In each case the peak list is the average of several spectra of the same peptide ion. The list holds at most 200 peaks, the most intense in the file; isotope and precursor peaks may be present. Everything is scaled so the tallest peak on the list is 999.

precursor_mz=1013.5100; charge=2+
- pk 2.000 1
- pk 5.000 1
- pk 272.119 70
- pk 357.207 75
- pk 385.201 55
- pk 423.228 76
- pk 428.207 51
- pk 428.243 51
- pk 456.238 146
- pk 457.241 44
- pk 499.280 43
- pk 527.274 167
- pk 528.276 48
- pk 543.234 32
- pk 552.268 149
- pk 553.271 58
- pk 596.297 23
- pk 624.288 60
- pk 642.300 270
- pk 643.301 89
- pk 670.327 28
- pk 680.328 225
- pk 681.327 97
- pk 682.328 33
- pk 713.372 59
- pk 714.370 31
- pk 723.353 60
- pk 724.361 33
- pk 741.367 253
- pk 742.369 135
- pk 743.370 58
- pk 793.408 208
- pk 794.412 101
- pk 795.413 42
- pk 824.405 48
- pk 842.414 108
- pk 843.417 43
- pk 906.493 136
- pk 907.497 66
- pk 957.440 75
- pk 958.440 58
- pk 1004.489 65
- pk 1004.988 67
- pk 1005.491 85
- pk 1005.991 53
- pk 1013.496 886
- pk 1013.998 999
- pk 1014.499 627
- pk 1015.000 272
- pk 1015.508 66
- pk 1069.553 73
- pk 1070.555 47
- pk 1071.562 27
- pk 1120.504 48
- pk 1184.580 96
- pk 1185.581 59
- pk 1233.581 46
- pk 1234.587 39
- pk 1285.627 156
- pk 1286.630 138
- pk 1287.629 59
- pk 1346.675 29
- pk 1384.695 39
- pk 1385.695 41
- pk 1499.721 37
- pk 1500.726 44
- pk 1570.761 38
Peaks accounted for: 1013.998 p^2 M+1; 1013.496 p^2; 1014.499 p^2 M+2; 1015.000 p^2 M+3; 642.300 b7; 741.367 b8; 680.328 y5; 793.408 y6; 527.274 b6; 1285.627 y10; 552.268 y4; 456.238 b5; 1286.630 y10 M+1; 906.493 y7; 742.369 b8 M+1; 842.414 b9; 794.412 y6 M+1; 681.327 y5 M+1; 1184.580 y9; 643.301 b7 M+1; 1005.491 p-H2O^2 M+2; 423.228 y3; 357.207 a4; 957.440 b10; 1069.553 y8; 272.119 b3; 1004.988 p-H2O^2 M+1; 907.497 y7 M+1; 1004.489 p-H2O^2; 624.288 b7-H2O; 723.353 b8-H2O; 1287.629 y10 M+2; 1185.581 y9 M+1; 713.372 a8; 958.440 b10 M+1; 553.271 y4 M+1; 743.370 b8 M+2; 385.201 b4; 1005.991 p-H2O^2 M+3; 428.243 a5; 1120.504 b11; 824.405 b9-H2O; 528.276 b6 M+1; 1070.555 y8 M+1; 1233.581 b12; 457.241 b5 M+1; 1500.726 y12 M+1; 843.417 b9 M+1; 499.280 a6; 795.413 y6 M+2; 1385.695 y11 M+1; 1234.587 b12 M+1; 1384.695 y11; 1570.761 y13; 1499.721 y12; 682.328 y5 M+2; 724.361 b8-H2O M+1; 714.370 a8 M+1; 1346.675 b13; 1071.562 y8 M+2
Sequence: VGDLAADVTDYLLQETFR (prob. 99%)
Calculated monoisotopic mass: 2025.0055 Da
Cleavages seen: 13 of 17
Order not shown by the fragments: V1-D3, T16-R18

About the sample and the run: The sample derives from Zea mays. Fragmentation technique: CID.